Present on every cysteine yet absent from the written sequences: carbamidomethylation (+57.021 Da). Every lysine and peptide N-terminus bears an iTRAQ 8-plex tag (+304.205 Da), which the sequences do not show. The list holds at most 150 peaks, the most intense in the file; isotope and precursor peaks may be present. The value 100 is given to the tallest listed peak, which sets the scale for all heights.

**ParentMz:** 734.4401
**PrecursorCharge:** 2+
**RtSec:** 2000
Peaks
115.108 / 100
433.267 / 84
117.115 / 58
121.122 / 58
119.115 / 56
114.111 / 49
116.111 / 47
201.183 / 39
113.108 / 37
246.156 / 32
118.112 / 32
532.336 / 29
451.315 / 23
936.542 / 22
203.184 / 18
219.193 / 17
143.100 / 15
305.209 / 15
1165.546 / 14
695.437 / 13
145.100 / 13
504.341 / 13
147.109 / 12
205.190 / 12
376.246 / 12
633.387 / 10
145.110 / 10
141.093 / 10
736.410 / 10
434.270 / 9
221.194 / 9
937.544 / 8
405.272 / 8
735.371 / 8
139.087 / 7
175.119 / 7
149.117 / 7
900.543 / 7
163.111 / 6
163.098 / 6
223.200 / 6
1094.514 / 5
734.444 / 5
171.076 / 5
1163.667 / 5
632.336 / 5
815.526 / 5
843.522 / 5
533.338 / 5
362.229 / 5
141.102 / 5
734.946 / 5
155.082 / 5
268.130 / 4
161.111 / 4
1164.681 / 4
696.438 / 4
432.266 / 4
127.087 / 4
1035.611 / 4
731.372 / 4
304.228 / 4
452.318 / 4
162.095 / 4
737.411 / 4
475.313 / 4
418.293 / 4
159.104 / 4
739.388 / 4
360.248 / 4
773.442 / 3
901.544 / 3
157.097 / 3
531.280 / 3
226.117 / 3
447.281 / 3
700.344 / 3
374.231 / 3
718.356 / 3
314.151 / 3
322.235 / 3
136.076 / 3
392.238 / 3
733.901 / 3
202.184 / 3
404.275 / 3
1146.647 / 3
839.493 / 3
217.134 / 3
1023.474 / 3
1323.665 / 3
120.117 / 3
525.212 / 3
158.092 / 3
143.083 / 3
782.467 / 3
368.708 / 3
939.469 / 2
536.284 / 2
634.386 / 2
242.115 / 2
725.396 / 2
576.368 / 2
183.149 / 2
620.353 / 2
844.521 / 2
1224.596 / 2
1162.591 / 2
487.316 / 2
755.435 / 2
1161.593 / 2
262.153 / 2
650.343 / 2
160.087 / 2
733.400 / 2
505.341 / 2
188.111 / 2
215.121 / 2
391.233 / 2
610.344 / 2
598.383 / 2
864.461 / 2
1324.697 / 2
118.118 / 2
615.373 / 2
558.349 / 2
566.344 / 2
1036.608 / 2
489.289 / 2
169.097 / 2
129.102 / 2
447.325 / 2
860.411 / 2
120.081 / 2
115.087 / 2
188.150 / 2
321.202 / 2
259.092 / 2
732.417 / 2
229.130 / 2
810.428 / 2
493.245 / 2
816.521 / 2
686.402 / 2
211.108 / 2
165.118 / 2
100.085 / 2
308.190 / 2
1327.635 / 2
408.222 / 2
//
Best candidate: QVPGSPFK
ID confidence: secure
Alternative assignments: nothing close
Modifications: only the fixed ones
Chemical formula: C54[13C]14H110N16[15N]2O17
Theoretical neutral mass: 1466.8707 Da
Precursor error: -3.4 ppm
Cleavages seen: 7 of 7
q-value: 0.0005
Protein match: Filamin-A (FLNA, P21333)
Location: 1432-1439
Specificity: one end was not made by the enzyme
Fragment matches:
| m/z | ion |
|---|---|
| 113.11 | reporter |
| 114.11 | reporter |
| 115.11 | reporter |
| 116.11 | reporter |
| 117.12 | reporter |
| 118.11 | reporter |
| 118.12 | reporter |
| 119.12 | reporter |
| 120.12 | reporter |
| 121.12 | reporter |
| 242.12 | int(PGS) |
| 305.21 | cleaved tag |
| 405.27 | a1 |
| 433.27 | b1 |
| 434.27 | b1 isotope |
| 451.32 | y1 |
| 452.32 | y1 isotope |
| 504.34 | a2 |
| 505.34 | a2 isotope |
| 532.34 | b2 |
| 533.34 | b2 isotope |
| 598.38 | y2 |
| 686.40 | b4 |
| 695.44 | y3 |
| 696.44 | y3 isotope |
| 734.44 | parent^2 |
| 734.95 | parent^2 isotope |
| 755.44 | b5-H2O |
| 773.44 | b5 |
| 782.47 | y4 |
| 839.49 | y5 |
| 936.54 | y6 |
| 937.54 | y6 isotope |
| 1035.61 | y7 |
| 1036.61 | y7 isotope |

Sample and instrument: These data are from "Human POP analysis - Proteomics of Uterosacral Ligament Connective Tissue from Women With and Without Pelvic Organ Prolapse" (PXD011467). The sample is from Homo sapiens. Sample conditions: material: uterosacral ligament connective tissue. Enzyme used for proteolysis: trypsin. Instrument | Q Exactive.